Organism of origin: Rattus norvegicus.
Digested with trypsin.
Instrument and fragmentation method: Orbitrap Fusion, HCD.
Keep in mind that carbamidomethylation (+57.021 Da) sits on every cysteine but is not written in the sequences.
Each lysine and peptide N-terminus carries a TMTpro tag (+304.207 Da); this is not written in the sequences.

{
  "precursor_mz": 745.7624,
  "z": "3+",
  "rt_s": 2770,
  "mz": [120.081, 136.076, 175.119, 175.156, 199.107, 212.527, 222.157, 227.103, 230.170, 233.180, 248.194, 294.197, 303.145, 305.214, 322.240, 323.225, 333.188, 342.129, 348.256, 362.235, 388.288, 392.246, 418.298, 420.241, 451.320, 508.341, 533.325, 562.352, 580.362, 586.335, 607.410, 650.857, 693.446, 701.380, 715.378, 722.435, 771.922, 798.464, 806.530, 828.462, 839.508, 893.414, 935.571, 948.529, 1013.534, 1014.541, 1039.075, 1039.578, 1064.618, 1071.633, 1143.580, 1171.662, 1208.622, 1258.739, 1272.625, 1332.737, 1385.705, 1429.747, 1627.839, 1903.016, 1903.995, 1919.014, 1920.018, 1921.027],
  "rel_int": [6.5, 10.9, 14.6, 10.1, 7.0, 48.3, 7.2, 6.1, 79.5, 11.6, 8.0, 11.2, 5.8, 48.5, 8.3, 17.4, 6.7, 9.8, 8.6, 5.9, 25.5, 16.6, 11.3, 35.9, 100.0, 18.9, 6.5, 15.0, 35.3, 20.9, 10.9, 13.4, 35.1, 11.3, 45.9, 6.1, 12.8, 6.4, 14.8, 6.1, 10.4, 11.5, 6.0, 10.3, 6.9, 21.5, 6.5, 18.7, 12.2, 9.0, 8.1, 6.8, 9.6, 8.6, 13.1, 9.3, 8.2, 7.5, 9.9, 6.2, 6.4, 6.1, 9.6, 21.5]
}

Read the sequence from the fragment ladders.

The neutral mass of the precursor (m/z 745.7624, 3+) is 2234.265 Da.

y ladder, starting at 19.018 for water plus a proton, read from the C-terminus:
y1 451.320: +432.302 = K(+304.21)
y2 580.362: +129.042 = E
y3 693.446: +113.084 = L/I
y4 806.530: +113.084 = L/I
y5 935.571: +129.041 = E
y6 1064.618: +129.047 = E
Remainder from the last y ion to MH+: 1170.65 = residues not identified by this step

We read the b series from the N-terminus, starting from a proton (1.007):
b1 392.246: +391.239 = S with the terminal +304.21
b ion 1171.662: +779.416 = residues not identified by this step
b ion 1429.747: +258.085 = maybe E + E

That gives S(779.416 Da)EELLEK; these steps do not settle the rest. Each L may be isoleucine.

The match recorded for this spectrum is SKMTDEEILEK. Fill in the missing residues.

- K(+304.21)MTD: calculated 779.417, observed 779.416
Calculated mass 2234.265 Da; observed 2234.265 Da.

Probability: 0.99
Matched peaks: [(305.21, "tag ion"), (392.25, "b1"), (451.32, "y1"), (562.35, "y2-H2O"), (580.36, "y2"), (586.34, "b5++"), (650.86, "b6++"), (693.45, "y3"), (715.38, "b7++"), (771.92, "b8++"), (806.53, "y4"), (828.46, "b9++"), (935.57, "y5"), (1064.62, "y6"), (1171.66, "b5"), (1429.75, "b7")]